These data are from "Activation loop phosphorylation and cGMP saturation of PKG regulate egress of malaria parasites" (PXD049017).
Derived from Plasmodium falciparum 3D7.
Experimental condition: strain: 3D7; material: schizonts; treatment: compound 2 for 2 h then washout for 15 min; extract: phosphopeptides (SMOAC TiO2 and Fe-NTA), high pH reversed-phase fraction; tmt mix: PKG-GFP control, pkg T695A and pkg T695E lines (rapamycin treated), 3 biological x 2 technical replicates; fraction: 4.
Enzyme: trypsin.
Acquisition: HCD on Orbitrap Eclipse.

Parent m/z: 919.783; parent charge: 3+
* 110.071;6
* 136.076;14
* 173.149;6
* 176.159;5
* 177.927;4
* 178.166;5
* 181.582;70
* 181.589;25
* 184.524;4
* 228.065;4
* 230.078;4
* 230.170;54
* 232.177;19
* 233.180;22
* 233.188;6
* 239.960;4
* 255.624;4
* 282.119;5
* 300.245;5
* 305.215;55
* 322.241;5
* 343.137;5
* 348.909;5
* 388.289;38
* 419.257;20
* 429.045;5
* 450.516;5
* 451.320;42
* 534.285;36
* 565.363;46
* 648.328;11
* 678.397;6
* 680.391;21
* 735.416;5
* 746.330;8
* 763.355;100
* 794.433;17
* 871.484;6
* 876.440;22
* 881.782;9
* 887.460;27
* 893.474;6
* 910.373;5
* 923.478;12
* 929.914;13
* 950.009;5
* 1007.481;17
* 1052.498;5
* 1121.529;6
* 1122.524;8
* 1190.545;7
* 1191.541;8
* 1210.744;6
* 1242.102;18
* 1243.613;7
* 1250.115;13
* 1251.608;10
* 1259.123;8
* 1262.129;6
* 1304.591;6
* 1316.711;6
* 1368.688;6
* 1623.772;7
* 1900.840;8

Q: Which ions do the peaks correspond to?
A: 451.320 -> y1 +K[TMTpro] | 565.363 -> y2 +N | 680.391 -> y3 +D | 794.433 -> y4 +N | 923.478 -> y5 +E | 678.397 -> y6^2 +K[TMTpro] | 735.416 -> y7^2 +N | 419.257 -> b1 +[TMTpro]-N | 534.285 -> b2 +D | 648.328 -> b3 +N | 763.355 -> b4 +D | 876.440 -> b5 +I | 1007.481 -> b6 +M | 1121.529 -> b7 +N | 746.330 -> b4-NH3 | 1190.545 -> b8-H3PO4 | 1304.591 -> b9-H3PO4 | 230.078 -> int DN | 305.215 -> whole tag | 1122.524 -> b7+i | 1191.541 -> b8-H3PO4+i

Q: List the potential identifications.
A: [TMTpro]-NDNDIMNS[Phospho]NK[TMTpro]ENDNK[TMTpro]
Assignment confidence: 99%
Other possibilities: n/a